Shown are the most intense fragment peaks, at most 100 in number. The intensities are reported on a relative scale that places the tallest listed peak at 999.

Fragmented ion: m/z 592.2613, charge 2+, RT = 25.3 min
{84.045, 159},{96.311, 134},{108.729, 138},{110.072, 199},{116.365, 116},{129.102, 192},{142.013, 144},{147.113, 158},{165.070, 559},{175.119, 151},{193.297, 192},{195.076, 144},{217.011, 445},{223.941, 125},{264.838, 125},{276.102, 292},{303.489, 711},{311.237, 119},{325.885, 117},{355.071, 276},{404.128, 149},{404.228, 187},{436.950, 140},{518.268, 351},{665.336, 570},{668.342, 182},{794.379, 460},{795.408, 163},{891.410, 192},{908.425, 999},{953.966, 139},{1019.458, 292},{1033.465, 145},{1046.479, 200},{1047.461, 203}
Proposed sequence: M[Oxidation]QNEFNTQR [high, 99%]
Modified residues: oxidation on M1
Precursor mass error: -0.6 ppm
Matched intensity: 39%
Protein's organism: Drosophila melanogaster
Neutral mass: 1182.508 Da
Peak annotations: y(1)+ = 175.119 | y(3)+ = 404.228 | y(4)+ = 518.268 | y(5)+ = 665.336 | y(6)+ = 794.379 | y(7)+ = 908.425 | b(2)+ = 276.102 | y(8)-NH3+ = 1019.458 | imm(E-H2O) = 84.045

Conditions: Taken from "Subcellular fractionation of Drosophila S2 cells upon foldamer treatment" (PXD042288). The sample under study is from Drosophila melanogaster. Conditions of this sample: material: cultured cells; medium: Schneider's Drosophila medium; time: 48 h. The protein sample was treated with trypsin for digestion. Instrument used: Q Exactive HF. Fragmentation used: HCD.